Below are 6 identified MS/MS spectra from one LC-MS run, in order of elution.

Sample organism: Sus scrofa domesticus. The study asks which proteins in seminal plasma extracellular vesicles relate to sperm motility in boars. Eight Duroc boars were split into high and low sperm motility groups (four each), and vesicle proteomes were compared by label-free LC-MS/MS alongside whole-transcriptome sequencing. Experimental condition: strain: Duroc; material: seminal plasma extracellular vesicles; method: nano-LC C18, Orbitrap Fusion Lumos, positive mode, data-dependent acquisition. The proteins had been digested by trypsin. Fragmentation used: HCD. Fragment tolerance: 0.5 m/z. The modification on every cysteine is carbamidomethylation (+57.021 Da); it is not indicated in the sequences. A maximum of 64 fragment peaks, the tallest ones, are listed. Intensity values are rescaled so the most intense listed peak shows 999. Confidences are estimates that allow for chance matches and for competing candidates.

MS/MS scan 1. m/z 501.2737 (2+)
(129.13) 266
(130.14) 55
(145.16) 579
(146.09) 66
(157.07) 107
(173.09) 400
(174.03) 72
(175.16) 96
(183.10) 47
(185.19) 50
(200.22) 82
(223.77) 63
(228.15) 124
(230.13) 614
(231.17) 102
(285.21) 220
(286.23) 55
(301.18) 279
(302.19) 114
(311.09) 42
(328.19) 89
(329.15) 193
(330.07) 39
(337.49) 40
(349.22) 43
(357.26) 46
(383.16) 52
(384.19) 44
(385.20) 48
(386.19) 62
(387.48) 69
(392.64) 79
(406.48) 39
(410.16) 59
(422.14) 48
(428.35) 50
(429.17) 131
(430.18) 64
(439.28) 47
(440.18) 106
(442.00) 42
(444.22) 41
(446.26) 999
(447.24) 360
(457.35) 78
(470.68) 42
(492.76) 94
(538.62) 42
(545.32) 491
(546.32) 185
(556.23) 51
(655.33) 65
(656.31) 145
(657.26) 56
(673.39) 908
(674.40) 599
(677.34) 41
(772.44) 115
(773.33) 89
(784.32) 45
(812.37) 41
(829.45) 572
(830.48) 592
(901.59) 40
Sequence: TAGVQVPSSR
How sure: near certain
PTMs: none
Elemental formula: C41H72N14O15
Precursor mass error: +2.7 ppm
Share of listed intensity explained: 65%
Species: Sus scrofa
Annotated peaks: a(2) 145.16; y(1)-H2O 157.07; b(2) 173.09; y(1) 175.16; b(3) 230.13; a(4) 301.18; b(4)-H2O 311.09; y(6)-H2O^2+ 328.19; b(4) 329.15; y(3) 349.22; y(4)-NH3 or a(5) 429.17; b(5)-H2O 439.28; b(5)-NH3 440.18; y(4) 446.26; y(4) isotope 447.24; b(5) 457.35; y(5) 545.32; y(5) isotope 546.32; b(6) 556.23; y(6)-H2O 655.33; y(6)-NH3 656.31; y(6)-NH3 isotope 657.26; y(6) 673.39; y(7) 772.44; y(8)-NH3 812.37; y(8) 829.45

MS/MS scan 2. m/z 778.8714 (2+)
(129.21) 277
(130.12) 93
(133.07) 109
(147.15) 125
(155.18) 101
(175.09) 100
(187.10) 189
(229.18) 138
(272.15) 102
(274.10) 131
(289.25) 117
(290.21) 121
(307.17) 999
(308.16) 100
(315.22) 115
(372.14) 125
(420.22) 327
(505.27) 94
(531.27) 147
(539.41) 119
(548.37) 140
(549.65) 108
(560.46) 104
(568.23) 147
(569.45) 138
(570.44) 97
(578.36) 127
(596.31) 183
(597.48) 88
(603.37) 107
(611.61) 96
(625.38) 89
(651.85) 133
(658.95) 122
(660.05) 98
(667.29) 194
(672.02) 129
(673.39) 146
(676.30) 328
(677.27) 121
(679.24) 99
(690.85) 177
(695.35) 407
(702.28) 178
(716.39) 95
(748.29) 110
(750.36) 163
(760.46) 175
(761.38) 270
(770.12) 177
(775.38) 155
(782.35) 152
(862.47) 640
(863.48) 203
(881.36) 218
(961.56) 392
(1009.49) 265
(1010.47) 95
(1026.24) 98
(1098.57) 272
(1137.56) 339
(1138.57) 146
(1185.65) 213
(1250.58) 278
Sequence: GPGCSHVSVQQLCK
How sure: near certain
PTMs: only the fixed ones
Elemental formula: C63H105N21O21S2
Precursor mass error: +3.0 ppm
Share of listed intensity explained: 65%
Species: Sus scrofa
Annotated peaks: y(1)-H2O 129.21; y(1) 147.15; b(2) 155.18; y(2)-H2O 289.25; y(2) 307.17; b(4) 372.14; y(3) 420.22; y(4)-NH3 531.27; y(4) 548.37; a(6) 568.23; b(6) 596.31; b(6) isotope 597.48; a(7) 667.29; y(11)^2+ 673.39; y(5) 676.30; b(7) 695.35; y(13)^2+ 750.36; p-H2O^2+ 770.12; y(6) 775.38; b(8) 782.35; y(7) 862.47; y(7) isotope 863.48; b(9) 881.36; y(8) 961.56; b(10) 1009.49; b(10) isotope 1010.47; y(9) 1098.57; b(11) 1137.56; b(11) isotope 1138.57; y(10) 1185.65; b(12) 1250.58

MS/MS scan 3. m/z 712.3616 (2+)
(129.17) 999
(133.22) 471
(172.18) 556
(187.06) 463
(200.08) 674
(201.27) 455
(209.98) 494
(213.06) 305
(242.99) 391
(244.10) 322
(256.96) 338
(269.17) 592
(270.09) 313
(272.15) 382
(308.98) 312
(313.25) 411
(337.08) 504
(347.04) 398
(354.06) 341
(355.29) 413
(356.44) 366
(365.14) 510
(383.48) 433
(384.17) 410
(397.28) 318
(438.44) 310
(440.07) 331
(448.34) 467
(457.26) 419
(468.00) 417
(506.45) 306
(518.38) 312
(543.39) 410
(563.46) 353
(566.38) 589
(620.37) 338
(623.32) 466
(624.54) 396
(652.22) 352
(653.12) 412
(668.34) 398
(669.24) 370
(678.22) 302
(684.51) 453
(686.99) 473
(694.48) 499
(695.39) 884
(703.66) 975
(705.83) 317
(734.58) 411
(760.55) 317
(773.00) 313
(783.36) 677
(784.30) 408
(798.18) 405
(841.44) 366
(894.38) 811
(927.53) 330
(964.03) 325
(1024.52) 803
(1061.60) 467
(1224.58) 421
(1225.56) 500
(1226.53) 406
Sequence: QASLLQYGDTAEK
How sure: near certain
PTMs: none
Elemental formula: C61H98N16O23
Precursor mass error: +6.7 ppm
Share of listed intensity explained: 21%
Annotated peaks: a(2) 172.18; b(2) 200.08; b(3)-H2O 269.17; y(4) 448.34; y(6) 620.37; p-H2O^2+ 703.66; y(7) 783.36; y(7) isotope 784.30; y(9) 1024.52; y(11) 1224.58

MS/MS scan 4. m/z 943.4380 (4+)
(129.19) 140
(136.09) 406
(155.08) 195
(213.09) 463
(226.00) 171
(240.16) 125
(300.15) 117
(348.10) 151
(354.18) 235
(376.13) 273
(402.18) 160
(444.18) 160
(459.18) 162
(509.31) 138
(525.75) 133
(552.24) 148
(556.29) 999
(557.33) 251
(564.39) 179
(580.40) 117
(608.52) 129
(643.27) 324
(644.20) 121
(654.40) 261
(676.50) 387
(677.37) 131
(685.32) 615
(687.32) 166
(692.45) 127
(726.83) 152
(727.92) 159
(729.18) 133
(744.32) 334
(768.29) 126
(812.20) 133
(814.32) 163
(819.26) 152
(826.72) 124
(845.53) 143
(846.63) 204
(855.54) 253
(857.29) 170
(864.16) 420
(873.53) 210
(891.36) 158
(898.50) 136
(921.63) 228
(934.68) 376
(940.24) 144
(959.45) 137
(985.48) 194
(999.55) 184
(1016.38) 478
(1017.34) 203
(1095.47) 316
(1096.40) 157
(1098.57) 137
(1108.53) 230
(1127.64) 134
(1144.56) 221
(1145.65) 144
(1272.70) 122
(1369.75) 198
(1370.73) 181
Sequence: SSGNYAGSRTNPDYLGSLGEPDYPGAQGNTTSPGPSAK
How sure: very likely
PTMs: none
Elemental formula: C159H240N46O61
Precursor mass error: +3.6 ppm
Share of listed intensity explained: 51%
Annotated peaks: Y immonium 136.09; y(4) 402.18; y(5) 459.18; b(5) 509.31; a(6) 552.24; y(6) 556.29; y(6) isotope 557.33; b(6) 580.40; y(13)^2+ 608.52; y(7) 643.27; y(7) isotope 644.20; b(13)^2+ 654.40; y(15)^2+ 685.32; y(8) 744.32; y(9) 845.53; b(17)^2+ 864.16; y(10) 959.45; y(11)-NH3 999.55; y(11) 1016.38; y(11) isotope 1017.34; b(11) 1095.47; b(11) isotope 1096.40; y(12) 1144.56; y(12) isotope 1145.65; y(14) 1272.70; y(15) 1369.75; y(15) isotope 1370.73

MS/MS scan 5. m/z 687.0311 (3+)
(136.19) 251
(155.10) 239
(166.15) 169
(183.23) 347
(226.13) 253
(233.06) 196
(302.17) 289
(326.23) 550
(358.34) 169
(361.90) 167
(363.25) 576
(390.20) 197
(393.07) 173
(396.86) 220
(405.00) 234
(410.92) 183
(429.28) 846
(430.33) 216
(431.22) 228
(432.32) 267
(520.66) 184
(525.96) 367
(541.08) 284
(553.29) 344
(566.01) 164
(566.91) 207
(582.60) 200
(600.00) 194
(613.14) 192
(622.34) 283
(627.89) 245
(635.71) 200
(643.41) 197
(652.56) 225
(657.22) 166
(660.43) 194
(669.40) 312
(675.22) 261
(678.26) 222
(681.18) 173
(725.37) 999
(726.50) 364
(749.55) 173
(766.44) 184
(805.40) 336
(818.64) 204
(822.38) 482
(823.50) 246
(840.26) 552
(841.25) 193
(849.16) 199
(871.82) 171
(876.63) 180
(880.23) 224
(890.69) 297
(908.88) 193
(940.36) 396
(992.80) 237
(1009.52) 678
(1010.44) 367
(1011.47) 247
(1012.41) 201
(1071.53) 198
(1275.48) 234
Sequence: [+42.0106]-SNPFAHLAEPLDPAQPGKK
How sure: near certain
PTMs: acetylation on the N-terminus
Elemental formula: C93H143N25O28
Precursor mass error: +8.7 ppm
Share of listed intensity explained: 35%
Species: Sus scrofa
Annotated peaks: b(2)-H2O 226.13; y(7)^2+ 363.25; y(4) 429.28; y(4) isotope 430.33; y(10)^2+ 525.96; b(6)-H2O 678.26; p-H2O^3+ 681.18; y(7) 725.37; y(7) isotope 726.50; y(8) 840.26; y(8) isotope 841.25; b(8) 880.23; y(17)^2+ 908.88; b(9) 1009.52; b(9) isotope 1010.44

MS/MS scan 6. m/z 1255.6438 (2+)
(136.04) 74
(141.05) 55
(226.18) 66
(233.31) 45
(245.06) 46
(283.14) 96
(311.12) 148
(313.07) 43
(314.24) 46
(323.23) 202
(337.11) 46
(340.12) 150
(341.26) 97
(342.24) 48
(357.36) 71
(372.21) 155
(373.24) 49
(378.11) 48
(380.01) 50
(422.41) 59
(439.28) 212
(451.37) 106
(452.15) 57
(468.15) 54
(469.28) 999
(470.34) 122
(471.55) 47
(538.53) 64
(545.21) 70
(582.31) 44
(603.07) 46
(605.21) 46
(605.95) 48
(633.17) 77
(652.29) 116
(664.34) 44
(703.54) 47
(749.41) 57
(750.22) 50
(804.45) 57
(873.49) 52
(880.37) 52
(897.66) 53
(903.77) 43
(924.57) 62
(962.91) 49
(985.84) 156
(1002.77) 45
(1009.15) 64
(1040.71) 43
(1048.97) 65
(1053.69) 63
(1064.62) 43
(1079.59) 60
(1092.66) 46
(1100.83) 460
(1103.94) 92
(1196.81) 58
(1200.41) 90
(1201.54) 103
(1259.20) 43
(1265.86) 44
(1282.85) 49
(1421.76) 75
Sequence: YFPAGNVVNQGYFEENVLPPKK
How sure: very likely
PTMs: none
Elemental formula: C118H172N28O33
Precursor mass error: +3.5 ppm
Share of listed intensity explained: 44%
Species: Sus scrofa
Annotated peaks: a(2) 283.14; b(2) 311.12; y(3) 372.21; y(3) isotope 373.24; y(4)-H2O or a(4) 451.37; y(4) 469.28; y(4) isotope 470.34; y(5) 582.31; b(6)-NH3 633.17; y(6)-NH3 664.34; b(7) 749.41; y(8) 924.57; y(9) 1053.69; y(20)^2+ 1100.83; y(10) 1200.41